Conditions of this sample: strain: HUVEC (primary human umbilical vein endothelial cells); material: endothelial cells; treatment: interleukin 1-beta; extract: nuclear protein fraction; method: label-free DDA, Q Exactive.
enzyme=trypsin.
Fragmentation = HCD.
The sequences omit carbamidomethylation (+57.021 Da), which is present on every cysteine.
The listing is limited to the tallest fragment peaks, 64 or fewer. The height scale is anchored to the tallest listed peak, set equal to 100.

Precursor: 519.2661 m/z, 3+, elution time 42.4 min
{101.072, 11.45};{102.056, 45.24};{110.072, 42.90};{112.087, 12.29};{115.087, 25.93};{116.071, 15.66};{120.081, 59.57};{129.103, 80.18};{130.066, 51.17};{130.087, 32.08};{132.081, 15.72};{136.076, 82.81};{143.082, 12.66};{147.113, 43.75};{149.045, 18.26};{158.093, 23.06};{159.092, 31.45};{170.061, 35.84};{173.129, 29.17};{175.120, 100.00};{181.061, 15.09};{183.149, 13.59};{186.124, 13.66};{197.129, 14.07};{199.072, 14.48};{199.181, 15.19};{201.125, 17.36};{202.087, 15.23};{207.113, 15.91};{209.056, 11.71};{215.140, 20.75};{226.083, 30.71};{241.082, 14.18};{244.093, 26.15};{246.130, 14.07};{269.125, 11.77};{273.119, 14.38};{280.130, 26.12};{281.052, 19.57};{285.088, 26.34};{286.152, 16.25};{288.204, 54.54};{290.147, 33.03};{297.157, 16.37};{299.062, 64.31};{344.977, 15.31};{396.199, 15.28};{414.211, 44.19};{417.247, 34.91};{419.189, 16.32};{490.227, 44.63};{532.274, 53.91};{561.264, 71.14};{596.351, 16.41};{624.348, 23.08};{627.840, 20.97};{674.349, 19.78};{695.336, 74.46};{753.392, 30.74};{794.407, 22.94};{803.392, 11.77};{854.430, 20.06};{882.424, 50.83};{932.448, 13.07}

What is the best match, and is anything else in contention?
ERQPLEELAAEDR
Chance of being right: 0.99

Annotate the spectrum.
- 101.072: immonium Q
- 102.056: a(1)
- 112.087: immonium R-NH3
- 158.093: y(1)-NH3
- 175.120: y(1)
- 269.125: b(2)-NH3
- 273.119: y(2)-NH3
- 286.152: b(2)
- 290.147: y(2)
- 396.199: b(3)-H2O
- 414.211: b(3)
- 419.189: y(3)
- 490.227: y(4)
- 561.264: y(5)
- 596.351: a(5)
- 624.348: b(5)
- 674.349: y(6)
- 753.392: b(6)
- 803.392: y(7)